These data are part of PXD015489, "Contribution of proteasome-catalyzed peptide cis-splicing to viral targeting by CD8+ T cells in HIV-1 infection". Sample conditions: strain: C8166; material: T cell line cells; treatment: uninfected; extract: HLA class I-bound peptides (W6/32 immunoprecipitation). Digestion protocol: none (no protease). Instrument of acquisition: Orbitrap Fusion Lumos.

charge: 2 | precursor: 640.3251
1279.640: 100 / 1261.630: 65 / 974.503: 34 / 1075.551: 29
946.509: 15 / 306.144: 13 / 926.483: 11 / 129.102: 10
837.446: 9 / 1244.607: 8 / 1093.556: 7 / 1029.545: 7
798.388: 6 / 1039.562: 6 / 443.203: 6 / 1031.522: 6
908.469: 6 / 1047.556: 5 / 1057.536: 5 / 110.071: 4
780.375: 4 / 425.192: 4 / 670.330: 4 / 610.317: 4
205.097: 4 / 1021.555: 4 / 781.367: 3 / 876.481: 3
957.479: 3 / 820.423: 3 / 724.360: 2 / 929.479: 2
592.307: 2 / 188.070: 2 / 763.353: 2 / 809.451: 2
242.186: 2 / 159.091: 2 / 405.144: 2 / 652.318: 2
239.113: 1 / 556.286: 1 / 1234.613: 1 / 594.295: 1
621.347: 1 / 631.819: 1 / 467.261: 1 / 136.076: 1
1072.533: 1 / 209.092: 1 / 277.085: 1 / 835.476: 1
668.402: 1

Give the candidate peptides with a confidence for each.
(-17.03)-QEIKQNLHTW (confidence 0.99)

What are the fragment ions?
110.071 is Imm-H | 159.091 is Imm-W | 205.097 is y1 | 239.113 is internal HT | 242.186 is internal IK | 306.144 is y2 | 425.192 is y3-H2O | 443.203 is y3 | 556.286 is y4 | 592.307 is b5-H2O | 610.317 is b5 | 652.318 is y5-H2O | 670.330 is y5 | 724.360 is b6 | 780.375 is y6-H2O | 781.367 is y6-NH3 | 798.388 is y6 | 809.451 is a7 | 820.423 is b7-NH3 | 837.446 is b7 | 908.469 is y7-H2O | 926.483 is y7 | 946.509 is a8 | 957.479 is b8-NH3 | 974.503 is b8 | 1021.555 is y8-H2O | 1039.562 is y8 | 1047.556 is a9 | 1057.536 is b9-H2O | 1075.551 is b9 | 1279.640 is parent

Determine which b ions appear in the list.
b5, b6, b7, b8 and b9.